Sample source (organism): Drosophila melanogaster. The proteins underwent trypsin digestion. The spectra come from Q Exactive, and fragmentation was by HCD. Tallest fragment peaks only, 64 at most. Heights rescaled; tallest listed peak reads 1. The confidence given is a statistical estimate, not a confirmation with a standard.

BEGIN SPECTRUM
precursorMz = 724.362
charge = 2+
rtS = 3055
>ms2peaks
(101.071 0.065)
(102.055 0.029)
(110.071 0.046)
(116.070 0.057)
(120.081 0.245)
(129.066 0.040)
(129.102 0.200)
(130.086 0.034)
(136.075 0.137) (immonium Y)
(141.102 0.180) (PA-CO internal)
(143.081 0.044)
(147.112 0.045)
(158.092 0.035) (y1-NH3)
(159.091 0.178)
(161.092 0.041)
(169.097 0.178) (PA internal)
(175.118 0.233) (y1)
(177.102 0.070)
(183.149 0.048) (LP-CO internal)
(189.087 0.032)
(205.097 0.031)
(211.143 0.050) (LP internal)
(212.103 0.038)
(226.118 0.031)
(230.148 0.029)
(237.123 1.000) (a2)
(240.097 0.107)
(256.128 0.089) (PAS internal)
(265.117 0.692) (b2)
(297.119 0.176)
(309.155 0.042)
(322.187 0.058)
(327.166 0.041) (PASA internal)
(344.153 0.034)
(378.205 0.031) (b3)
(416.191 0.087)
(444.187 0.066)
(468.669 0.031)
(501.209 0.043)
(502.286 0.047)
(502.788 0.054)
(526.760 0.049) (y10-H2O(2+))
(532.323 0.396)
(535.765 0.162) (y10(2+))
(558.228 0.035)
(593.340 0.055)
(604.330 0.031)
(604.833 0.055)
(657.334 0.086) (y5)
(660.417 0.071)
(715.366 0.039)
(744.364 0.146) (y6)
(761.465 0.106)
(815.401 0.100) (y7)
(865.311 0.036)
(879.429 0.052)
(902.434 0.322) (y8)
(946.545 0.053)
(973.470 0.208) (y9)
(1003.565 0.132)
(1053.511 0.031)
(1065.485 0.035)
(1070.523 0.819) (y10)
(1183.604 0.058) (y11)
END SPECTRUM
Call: TYLPASASGVYYR, probability 99%
Formula: C67H98N16O20; Calculated monoisotopic mass: 1446.7143 Da; Share of listed intensity explained: 60%; Bonds covered: 8 of 12; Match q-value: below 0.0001